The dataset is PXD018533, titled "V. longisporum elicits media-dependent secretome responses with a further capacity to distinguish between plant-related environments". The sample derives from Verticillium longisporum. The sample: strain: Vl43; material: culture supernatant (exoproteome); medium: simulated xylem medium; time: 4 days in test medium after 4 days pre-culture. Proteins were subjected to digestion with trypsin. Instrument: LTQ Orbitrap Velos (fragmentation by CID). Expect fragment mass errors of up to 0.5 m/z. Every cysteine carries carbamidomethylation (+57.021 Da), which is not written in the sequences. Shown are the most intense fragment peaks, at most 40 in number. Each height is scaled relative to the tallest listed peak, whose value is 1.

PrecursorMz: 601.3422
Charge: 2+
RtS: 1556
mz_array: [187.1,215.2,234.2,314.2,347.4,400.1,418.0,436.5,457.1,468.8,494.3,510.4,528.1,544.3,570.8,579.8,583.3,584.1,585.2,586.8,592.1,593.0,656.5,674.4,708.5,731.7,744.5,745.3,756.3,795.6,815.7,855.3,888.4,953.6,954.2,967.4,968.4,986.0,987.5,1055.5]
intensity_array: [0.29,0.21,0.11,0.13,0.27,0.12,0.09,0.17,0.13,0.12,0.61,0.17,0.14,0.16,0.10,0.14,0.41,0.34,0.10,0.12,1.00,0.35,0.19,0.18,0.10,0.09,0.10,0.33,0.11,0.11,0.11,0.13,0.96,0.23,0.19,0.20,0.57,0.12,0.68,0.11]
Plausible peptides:
1. TLVE(+14.02)AQQAISK 90%
Modified residues: methylation on E4
Calculated monoisotopic mass: 1200.6714 Da
Error: -1.3 ppm
Matched intensity: 62%
Bonds covered: 8 of 10
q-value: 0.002
Measured neutral mass: 1200.670 Da
Fragment matches: [(592.1, "precursor-H2O^2+"), (888.4, "y8"), (987.5, "y9"), (494.3, "y9^2+"), (968.4, "b9"), (745.3, "y7"), (187.1, "a2"), (347.4, "y3"), (215.2, "b2"), (674.4, "y6"), (528.1, "b5"), (457.1, "b4"), (855.3, "b8"), (314.2, "b3"), (400.1, "y4-H2O"), (234.2, "y2"), (1055.5, "b10"), (418.0, "y4")]